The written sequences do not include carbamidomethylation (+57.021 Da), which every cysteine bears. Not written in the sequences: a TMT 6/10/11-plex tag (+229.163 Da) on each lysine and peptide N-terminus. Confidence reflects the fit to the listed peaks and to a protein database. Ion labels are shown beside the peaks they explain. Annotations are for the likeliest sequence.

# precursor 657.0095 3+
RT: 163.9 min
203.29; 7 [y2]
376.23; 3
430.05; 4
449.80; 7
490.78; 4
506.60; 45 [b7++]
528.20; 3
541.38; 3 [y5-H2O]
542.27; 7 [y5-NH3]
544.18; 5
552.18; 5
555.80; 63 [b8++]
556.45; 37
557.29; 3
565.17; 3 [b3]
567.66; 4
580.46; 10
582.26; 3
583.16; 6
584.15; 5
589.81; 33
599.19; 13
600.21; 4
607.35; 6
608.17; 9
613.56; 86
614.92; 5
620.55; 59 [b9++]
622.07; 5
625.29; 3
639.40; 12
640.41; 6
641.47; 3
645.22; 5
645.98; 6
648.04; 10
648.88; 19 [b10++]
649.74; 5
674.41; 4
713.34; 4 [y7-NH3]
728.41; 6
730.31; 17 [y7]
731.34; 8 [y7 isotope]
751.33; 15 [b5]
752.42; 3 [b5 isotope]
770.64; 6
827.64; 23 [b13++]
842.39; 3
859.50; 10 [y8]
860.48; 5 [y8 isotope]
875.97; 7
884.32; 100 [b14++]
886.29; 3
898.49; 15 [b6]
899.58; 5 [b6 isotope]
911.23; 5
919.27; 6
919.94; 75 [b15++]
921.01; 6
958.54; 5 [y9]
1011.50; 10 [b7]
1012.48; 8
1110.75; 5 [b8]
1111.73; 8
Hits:
1. DYGSVFLVEGNENLAL, high, 90%
Monoisotopic mass: 1968.0043 Da | Share of listed intensity explained: 58% | Neutral mass: 1968.007 Da | Specificity: one end was not made by the enzyme | Residues whose order the peaks leave open: D1-G3, S4-V5, N11-N13

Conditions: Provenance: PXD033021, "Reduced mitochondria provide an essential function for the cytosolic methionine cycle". organism=Paratrimastix pyriformis. Sample conditions: material: cells; tmt channels: differential centrifugation subcellular fractions (LOPIT). Peptides were produced with trypsin as the protease. Spectra from Orbitrap Fusion, fragmentation method CID. The fragment scans are low resolution (about ±0.5 m/z).